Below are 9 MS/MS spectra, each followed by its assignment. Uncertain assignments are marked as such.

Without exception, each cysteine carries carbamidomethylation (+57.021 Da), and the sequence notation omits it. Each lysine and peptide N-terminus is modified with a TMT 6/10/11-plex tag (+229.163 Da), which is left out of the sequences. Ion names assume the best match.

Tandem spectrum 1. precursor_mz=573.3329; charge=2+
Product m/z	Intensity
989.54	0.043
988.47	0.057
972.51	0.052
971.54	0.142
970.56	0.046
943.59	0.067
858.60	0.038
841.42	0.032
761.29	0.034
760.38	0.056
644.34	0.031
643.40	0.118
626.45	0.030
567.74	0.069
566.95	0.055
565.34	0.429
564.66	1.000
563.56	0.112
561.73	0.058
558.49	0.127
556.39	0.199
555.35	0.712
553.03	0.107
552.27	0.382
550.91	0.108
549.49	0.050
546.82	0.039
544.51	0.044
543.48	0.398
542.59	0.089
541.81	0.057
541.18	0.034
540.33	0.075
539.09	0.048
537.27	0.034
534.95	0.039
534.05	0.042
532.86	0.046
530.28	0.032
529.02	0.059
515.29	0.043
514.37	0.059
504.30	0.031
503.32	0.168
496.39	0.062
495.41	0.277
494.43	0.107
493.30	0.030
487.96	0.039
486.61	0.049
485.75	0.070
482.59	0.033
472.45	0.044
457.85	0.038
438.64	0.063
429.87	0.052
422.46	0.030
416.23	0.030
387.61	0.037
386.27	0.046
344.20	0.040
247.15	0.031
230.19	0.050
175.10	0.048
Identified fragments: no ion series assigned
ID: unknown

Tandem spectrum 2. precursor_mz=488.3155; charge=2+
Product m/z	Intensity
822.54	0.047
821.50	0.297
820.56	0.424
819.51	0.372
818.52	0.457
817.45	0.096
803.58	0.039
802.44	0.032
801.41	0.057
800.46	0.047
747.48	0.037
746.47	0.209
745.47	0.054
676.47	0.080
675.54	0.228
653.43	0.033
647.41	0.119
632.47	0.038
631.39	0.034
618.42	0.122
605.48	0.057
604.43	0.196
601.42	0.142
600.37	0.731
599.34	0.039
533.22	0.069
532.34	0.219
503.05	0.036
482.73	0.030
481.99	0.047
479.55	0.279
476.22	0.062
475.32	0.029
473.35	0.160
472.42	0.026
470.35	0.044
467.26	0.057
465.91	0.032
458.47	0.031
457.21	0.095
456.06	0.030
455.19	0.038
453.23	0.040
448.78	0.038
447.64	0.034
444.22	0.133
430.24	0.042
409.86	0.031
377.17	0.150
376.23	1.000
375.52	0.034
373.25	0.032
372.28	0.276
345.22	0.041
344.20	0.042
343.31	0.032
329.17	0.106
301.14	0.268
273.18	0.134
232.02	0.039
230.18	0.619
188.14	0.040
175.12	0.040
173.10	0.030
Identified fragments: no ion series assigned
ID: unidentified

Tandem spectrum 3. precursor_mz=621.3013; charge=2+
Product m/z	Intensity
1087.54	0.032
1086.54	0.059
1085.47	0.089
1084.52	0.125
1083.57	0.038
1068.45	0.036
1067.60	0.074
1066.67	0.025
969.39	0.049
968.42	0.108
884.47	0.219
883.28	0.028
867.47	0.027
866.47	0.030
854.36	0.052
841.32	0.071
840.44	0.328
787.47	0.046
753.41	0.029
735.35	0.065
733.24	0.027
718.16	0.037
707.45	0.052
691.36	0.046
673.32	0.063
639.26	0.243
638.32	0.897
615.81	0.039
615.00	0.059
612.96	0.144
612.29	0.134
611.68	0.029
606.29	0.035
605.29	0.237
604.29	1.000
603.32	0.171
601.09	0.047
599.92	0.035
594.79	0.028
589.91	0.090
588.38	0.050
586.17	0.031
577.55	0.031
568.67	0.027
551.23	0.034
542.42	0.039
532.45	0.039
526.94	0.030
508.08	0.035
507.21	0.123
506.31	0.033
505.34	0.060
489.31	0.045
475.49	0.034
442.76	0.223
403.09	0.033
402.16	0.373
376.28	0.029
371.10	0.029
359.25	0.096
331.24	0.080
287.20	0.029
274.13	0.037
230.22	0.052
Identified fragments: no ion series assigned
ID: no reliable match

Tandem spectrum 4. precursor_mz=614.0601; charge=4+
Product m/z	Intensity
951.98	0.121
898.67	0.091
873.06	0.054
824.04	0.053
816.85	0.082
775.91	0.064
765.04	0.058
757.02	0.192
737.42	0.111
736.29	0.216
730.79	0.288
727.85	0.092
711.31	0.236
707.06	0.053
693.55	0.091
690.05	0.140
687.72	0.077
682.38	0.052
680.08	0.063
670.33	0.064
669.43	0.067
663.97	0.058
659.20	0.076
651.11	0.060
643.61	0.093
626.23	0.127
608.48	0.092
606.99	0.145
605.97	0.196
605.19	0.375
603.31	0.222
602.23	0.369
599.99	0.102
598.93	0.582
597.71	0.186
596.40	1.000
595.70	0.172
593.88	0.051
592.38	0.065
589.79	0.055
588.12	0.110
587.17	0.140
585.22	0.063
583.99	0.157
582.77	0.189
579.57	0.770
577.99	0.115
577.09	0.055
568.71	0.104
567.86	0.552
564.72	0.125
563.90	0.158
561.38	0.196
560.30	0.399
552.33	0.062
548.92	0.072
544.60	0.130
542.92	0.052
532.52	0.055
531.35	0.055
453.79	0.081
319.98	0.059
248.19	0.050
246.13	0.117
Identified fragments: no ion series assigned
ID: no reliable match

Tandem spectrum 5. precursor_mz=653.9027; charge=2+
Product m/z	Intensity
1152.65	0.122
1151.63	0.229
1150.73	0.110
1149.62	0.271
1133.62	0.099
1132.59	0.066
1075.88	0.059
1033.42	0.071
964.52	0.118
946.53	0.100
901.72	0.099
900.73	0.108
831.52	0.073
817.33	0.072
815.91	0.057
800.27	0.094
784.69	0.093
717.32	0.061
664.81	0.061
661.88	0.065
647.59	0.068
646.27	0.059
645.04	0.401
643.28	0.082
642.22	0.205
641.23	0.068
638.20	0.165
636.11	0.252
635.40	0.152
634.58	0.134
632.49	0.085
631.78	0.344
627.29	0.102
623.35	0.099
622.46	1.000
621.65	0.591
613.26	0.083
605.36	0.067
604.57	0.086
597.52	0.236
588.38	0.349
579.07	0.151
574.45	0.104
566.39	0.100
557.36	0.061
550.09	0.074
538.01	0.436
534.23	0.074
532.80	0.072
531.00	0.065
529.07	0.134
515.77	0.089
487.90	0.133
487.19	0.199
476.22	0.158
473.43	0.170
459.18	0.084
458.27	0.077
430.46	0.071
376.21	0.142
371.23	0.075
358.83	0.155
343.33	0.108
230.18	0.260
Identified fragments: no ion series assigned
ID: unknown

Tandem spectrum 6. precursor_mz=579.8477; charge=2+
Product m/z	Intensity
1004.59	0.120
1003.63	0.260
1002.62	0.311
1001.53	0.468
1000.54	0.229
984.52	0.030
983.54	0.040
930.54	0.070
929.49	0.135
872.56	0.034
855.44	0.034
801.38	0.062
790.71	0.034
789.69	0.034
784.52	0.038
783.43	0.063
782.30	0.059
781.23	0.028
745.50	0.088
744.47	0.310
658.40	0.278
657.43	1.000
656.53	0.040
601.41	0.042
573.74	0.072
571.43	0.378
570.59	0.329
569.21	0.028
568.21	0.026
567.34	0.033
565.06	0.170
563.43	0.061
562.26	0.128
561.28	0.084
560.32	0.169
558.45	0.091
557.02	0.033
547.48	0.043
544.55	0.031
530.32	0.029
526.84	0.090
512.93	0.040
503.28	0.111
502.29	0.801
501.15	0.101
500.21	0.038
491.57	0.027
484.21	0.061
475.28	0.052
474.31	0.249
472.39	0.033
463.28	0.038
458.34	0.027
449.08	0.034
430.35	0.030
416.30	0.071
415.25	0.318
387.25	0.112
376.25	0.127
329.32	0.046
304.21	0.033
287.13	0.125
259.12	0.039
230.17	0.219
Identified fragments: a1 259.12 | b1 287.13 | y4++ 329.32 | y1 376.25 | a2 387.25 | b2 415.25 | b2 M+1 416.30 | y2 463.28 | a3 474.31 | b3-H2O 484.21 | b3 502.29 | b3 M+1 503.28 | y3 560.32 | y3 M+1 561.28 | precursor-H2O++ 570.59 | y4 657.43 | y4 M+1 658.40 | y5 744.47 | y5 M+1 745.50 | b6 783.43 | b6 M+1 784.52 | y6-NH3 855.44 | y6 872.56
ID: GQSPPSK
P(correct): 0.90
Theoretical neutral mass: 1157.6810 Da; Mass error: -0.1 ppm

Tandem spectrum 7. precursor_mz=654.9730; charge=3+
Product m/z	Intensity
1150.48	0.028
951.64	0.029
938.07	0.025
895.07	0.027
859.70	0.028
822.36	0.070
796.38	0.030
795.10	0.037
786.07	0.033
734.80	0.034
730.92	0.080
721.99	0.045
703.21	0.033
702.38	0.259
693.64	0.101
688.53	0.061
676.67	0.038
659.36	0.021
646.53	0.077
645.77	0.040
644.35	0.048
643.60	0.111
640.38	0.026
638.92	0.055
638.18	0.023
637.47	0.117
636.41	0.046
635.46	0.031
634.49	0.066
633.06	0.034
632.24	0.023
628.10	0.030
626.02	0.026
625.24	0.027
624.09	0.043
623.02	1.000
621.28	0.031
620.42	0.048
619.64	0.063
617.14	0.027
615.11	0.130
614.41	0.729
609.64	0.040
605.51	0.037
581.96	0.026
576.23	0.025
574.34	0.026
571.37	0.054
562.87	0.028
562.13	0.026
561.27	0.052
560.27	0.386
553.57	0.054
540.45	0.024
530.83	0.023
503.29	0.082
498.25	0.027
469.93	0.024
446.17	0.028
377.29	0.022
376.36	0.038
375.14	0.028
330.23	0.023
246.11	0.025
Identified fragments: no ion series assigned
ID: not identified

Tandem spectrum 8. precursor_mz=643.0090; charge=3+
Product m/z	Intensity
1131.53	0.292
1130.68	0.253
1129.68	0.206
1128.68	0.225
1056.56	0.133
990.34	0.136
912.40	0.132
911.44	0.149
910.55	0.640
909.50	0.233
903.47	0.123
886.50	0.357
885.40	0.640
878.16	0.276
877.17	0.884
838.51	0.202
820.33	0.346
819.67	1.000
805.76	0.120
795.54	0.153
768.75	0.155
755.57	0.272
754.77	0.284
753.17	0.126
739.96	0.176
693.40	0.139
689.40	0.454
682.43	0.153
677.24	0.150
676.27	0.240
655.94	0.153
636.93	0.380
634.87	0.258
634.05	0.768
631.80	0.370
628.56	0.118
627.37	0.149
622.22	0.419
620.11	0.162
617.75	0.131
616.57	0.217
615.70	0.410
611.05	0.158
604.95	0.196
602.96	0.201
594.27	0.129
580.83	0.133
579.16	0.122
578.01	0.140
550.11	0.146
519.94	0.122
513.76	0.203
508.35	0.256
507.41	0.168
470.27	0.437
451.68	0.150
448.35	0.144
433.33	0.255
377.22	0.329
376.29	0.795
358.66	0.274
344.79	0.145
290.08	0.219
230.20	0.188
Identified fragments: y2 290.08 | b2++ 358.66 | b3++ 451.68 | b4++ 508.35 | y4 or b5-H2O++ 550.11 | b6++ 615.70 | precursor-H2O+++ 636.93 | b7++ 689.40 | b9++ 819.67 | b10++ 877.17
ID: KEWLTNFMEDR
P(correct): 0.65

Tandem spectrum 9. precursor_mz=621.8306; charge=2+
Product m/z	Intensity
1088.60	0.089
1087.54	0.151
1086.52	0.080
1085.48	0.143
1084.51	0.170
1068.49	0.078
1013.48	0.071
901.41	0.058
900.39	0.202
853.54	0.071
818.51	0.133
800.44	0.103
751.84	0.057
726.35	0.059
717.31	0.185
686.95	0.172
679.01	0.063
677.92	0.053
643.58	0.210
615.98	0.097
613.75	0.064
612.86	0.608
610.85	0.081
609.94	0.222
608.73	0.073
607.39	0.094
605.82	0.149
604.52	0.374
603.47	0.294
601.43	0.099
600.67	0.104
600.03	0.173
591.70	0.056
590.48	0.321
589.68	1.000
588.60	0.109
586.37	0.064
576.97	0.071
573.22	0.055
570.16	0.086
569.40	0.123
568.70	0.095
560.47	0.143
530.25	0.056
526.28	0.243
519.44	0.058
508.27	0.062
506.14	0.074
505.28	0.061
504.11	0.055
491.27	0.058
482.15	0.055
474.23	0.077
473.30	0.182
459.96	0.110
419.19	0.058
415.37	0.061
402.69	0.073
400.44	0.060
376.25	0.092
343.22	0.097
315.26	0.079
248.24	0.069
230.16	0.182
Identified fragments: a1 315.26 | b1 343.22 | y4-H2O 508.27 | y4 526.28 | precursor-H2O++ 612.86 | b5 717.31 | y6 726.35 | b6-H2O 800.44 | b6 818.51 | y8 900.39 | y8 M+1 901.41 | b8 1068.49
ID: LSSAETYSR
P(correct): 0.80

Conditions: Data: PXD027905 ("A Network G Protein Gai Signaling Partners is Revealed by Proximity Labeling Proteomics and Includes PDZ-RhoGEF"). The origin of the sample is Homo sapiens. Proteins were subjected to digestion with trypsin. The measurements used Orbitrap Fusion as the mass spectrometer and CID for fragmentation. MS2 resolution: low (0.5 m/z tolerance).